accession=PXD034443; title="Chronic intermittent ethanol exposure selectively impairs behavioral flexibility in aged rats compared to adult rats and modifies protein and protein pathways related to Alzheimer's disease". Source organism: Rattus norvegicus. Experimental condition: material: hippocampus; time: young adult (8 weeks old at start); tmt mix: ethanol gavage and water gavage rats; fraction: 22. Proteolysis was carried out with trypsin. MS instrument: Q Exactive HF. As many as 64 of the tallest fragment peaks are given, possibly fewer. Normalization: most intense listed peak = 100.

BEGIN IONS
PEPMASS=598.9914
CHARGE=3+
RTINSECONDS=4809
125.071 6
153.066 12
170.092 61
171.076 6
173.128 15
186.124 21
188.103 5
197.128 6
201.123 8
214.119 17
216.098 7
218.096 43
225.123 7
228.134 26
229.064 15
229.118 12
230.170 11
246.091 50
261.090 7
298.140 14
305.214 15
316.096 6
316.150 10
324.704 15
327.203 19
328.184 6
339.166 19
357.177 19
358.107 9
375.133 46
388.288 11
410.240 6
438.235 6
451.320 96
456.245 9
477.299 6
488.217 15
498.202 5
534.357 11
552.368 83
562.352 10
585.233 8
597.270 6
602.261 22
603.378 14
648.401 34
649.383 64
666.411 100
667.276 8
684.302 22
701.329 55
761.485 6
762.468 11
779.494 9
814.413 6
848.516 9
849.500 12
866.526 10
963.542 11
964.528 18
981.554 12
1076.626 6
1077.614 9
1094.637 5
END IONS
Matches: {"NMELNVLDSLNTK[TMTpro]": "99%"}
Modifications: a TMTpro tag on K13
Elemental formula: C70[13C]7H132N18[15N]2O26S
Theoretical neutral mass: 1793.9518 Da
Share of listed intensity explained: 85%
Bond coverage: 11 of 12
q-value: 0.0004
Observed mass: 1793.952 Da
Stretches of unproven order: N1-M2
Assignments: 173.13 int SL-CO, 186.12 int NV-CO, 188.10 int NT-CO, 201.12 int SL, 214.12 int NV, 216.10 int NT, 218.10 a2, 228.13 int LN, 229.06 b2-NH3, 229.12 int LD, 246.09 b2, 261.09 int ME, 298.14 int LDS-H2O, 305.21 tag ion, 316.15 int LDS, 324.70 y3-H2O++, 327.20 int LNV, 328.18 int VLD, 339.17 int ELN-H2O, 357.18 int ELN, 358.11 b3-NH3, 375.13 b3, 451.32 y1, 456.25 int ELNV, 488.22 b4, 534.36 y2-H2O, 552.37 y2, 585.23 b5-NH3, 602.26 b5, 648.40 y3-H2O, 649.38 y3-NH3, 666.41 y3, 684.30 b6-NH3, 701.33 b6, 761.49 y4-H2O, 762.47 y4-NH3, 779.49 y4, 814.41 b7, 848.52 y5-H2O, 849.50 y5-NH3, 866.53 y5, 963.54 y6-H2O, 964.53 y6-NH3, 981.55 y6, 1076.63 y7-H2O, 1077.61 y7-NH3, 1094.64 y7